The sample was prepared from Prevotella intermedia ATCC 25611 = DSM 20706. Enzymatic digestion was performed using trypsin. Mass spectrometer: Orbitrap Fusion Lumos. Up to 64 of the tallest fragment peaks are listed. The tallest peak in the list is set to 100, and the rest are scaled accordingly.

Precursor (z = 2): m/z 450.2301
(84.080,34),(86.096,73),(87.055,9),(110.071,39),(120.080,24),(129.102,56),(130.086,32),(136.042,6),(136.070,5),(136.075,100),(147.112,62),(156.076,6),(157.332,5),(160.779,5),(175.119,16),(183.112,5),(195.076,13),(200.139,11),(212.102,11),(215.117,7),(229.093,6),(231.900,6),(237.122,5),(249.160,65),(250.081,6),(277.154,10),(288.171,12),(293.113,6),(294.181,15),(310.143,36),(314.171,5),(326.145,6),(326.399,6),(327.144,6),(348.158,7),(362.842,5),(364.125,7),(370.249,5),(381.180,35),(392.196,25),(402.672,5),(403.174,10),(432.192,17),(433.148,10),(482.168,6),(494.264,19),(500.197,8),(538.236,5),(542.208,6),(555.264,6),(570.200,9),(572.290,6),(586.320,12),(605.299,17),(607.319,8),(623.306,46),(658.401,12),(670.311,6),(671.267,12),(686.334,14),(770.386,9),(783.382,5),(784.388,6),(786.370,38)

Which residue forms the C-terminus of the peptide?
K (lysine).

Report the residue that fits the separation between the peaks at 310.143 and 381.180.
Measured gap 71.037 versus residue mass 71.037: a match to alanine (A).

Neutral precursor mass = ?
Neutral mass = 2 × (m/z − 1.00728) = 898.446 Da.

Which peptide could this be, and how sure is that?
LYELAM[Dioxidation]K
ID confidence: 90%
Lower-ranked matches: -

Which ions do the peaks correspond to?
{"147.11": "y1", "310.14": "y2", "381.18": "y3", "494.26": "y4", "623.31": "y5", "786.37": "y6", "277.15": "b2", "129.10": "y1-H2O", "130.09": "y1-NH3", "293.11": "y2-NH3", "605.30": "y5-H2O", "249.16": "a2", "314.17": "int. ELA", "348.16": "int. LAM[Dioxidation]", "84.08": "imm. K-NH3", "86.10": "imm. L/I", "136.08": "imm. Y"}

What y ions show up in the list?
y1, y2, y3, y4, y5 and y6.

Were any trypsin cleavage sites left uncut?
Missed sites: 0.